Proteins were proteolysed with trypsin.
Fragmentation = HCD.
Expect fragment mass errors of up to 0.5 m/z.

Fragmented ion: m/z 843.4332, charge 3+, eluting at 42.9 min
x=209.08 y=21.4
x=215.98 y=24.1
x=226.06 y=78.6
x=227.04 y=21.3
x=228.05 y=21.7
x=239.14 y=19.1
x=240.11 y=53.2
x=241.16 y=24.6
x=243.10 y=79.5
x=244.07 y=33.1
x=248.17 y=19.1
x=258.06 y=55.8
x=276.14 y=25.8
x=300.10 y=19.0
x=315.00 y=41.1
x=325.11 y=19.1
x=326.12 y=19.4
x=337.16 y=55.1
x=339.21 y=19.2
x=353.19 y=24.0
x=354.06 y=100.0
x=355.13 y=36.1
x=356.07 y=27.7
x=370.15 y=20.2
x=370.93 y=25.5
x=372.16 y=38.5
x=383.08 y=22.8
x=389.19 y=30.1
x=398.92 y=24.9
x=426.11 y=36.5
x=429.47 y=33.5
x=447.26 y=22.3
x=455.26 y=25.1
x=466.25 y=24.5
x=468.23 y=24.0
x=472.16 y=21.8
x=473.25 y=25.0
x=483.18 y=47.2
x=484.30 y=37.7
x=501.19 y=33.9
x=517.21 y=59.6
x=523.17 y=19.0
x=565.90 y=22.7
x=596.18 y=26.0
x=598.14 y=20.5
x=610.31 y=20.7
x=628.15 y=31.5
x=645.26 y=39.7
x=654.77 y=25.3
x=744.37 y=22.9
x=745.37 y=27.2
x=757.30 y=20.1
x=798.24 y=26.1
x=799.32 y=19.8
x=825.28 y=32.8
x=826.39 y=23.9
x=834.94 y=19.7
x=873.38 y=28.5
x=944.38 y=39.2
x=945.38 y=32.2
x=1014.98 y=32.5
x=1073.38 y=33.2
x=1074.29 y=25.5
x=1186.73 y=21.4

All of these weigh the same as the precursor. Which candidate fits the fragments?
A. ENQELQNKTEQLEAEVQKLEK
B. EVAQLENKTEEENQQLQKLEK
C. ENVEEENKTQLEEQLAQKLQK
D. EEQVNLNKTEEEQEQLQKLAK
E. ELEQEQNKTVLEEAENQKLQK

A = ENQELQNKTEQLEAEVQKLEK.

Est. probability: 99%
Assignments:
- 215.98: a2
- 276.14: y2
- 354.06: b3-H2O
- 372.16: b3
- 389.19: y3
- 501.19: b4
- 517.21: y4
- 596.18: b5-H2O or y15+++
- 645.26: y5
- 744.37: y6
- 873.38: y7
- 944.38: y8
- 1014.98: y17++
- 1073.38: y9
- 1074.29: y9 M+1
- 1186.73: y10